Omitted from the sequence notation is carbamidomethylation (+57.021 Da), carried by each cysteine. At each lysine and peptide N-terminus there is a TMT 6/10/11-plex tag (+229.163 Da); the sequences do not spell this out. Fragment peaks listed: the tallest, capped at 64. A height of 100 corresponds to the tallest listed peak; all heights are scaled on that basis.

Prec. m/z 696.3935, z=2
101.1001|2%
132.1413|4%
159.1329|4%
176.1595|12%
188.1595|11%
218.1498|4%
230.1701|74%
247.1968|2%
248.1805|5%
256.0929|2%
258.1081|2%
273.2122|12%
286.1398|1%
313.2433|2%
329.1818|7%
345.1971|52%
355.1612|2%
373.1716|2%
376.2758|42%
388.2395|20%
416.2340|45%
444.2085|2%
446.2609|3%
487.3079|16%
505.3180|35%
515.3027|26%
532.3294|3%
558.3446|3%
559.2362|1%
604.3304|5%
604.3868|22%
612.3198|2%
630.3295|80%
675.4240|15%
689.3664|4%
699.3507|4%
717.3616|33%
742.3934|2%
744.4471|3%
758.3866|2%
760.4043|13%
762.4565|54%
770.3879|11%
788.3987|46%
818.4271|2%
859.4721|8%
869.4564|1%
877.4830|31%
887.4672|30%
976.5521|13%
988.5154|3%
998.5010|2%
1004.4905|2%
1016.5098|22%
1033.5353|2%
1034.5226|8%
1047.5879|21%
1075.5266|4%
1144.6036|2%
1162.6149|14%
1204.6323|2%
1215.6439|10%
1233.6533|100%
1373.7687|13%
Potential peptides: {"DAVDSAVEK": 0.99}
PTMs: only the fixed ones; Backbone bonds with an ion: 8 of 8; Protein match: Stromelysin-1 (MMP3, P08254); Position in protein: 128-136; Protein's organism: Homo sapiens; Neutral mass: 1390.772 Da
Explained peaks: 230.1701 intact tag; 286.1398 int(AVD); 345.1971 b1; 373.1716 int(AVDS); 376.2758 y1; 388.2395 a2; 416.2340 b2; 487.3079 a3; 505.3180 y2; 515.3027 b3; 604.3868 y3; 612.3198 b4-H2O; 630.3295 b4; 675.4240 y4; 689.3664 a5; 699.3507 b5-H2O; 717.3616 b5; 744.4471 y5-H2O; 760.4043 a6; 762.4565 y5; 770.3879 b6-H2O; 788.3987 b6; 859.4721 y6-H2O; 869.4564 b7-H2O; 877.4830 y6; 887.4672 b7; 976.5521 y7; 988.5154 a8; 998.5010 b8-H2O; 1016.5098 b8; 1047.5879 y8

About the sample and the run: Species of origin: Homo sapiens. Experimental condition: material: secretome (cell culture supernatant). Protease: trypsin. Measurements were performed with Q Exactive as the instrument.